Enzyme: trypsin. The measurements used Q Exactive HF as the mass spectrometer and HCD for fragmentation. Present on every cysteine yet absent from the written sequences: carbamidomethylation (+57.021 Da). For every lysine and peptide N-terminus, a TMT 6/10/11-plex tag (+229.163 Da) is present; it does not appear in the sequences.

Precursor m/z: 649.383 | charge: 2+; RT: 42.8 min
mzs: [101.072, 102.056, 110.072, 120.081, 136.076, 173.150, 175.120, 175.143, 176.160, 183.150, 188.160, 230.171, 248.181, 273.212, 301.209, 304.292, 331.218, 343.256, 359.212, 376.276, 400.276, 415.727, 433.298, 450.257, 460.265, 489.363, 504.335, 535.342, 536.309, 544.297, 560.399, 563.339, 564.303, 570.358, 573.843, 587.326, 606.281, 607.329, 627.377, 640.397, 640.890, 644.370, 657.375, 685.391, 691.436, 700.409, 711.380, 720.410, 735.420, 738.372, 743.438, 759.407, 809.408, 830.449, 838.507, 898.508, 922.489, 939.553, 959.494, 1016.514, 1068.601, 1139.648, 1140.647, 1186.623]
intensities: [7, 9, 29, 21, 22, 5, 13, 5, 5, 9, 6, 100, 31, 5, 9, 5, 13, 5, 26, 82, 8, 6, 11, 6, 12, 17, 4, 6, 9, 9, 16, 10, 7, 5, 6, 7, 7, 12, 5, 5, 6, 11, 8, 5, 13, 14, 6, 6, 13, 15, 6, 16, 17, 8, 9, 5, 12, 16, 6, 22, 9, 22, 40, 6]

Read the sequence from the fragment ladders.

Converting the precursor at m/z 649.383 (2+) to neutral mass gives 1296.751 Da.

For the y series, read from the C-terminus and start from water plus a proton (19.018):
y1 376.276: +357.258 = K(+229.16)
y2 489.363: +113.087 = L/I
y3 560.399: +71.036 = A
y4 691.436: +131.037 = M
y5 838.507: +147.071 = F
y6 939.553: +101.046 = T
Beyond the last y ion, up to the whole peptide (MH+): 358.21 = E with the terminal +229.16

b series (read from the N-terminus; start 1.007, a proton):
b1 359.212: +358.205 = E with the terminal +229.16
b2 460.265: +101.053 = T
b3 607.329: +147.064 = F
b4 738.372: +131.043 = M
b5 809.408: +71.036 = A
b6 922.489: +113.081 = L/I
Whole peptide (MH+, less water) minus the last b ion: 357.26 = K(+229.16)

The spectrum matches ETFMALK, whose calculated mass is 1296.752 Da. The masses do not tell L from I, so that choice is not read from the ladders.

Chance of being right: 99%
Explained peaks: 230.17 (intact tag); 376.28 (y1); 359.21 (b1); 120.08 (imm F); 489.36 (y2); 809.41 (b5); 939.55 (y6); 560.40 (y3); 738.37 (b4); 331.22 (a1); 691.44 (y4); 922.49 (b6); 607.33 (b3); 460.27 (b2); 838.51 (y5); 102.06 (imm E)